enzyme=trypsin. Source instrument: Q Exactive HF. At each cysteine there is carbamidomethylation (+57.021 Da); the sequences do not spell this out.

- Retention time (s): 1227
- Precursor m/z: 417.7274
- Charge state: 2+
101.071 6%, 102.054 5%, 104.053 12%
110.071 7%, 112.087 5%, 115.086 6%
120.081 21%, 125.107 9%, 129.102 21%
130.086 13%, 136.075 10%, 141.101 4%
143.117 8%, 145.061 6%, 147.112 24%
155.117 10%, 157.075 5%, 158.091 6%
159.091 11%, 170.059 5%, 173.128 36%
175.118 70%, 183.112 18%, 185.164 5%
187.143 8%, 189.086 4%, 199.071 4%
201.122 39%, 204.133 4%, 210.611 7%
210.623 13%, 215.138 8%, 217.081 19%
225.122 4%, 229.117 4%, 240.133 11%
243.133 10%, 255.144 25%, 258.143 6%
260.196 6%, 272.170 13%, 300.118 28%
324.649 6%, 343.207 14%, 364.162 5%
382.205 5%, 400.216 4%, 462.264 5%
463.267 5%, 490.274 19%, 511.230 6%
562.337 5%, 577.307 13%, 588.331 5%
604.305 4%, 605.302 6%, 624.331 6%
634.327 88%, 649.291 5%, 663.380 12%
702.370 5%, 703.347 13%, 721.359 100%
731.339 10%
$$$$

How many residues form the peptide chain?
Number of residues: 8.

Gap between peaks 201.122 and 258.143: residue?
Observed difference: 57.021. Matching residue: glycine (G). Residue mass: 57.021.

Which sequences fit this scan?
LSGSFAPR (confidence 99%)

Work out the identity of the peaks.
112.087 (immonium R-NH3), 120.081 (immonium F), 145.061 (internal SG), 158.091 (y1-NH3), 173.128 (a2), 175.118 (y1), 183.112 (b2-H2O), 201.122 (b2), 240.133 (b3-H2O), 255.144 (y2-NH3), 258.143 (b3), 272.170 (y2), 343.207 (y3), 490.274 (y4), 577.307 (y5), 634.327 (y6), 703.347 (y7-H2O), 721.359 (y7)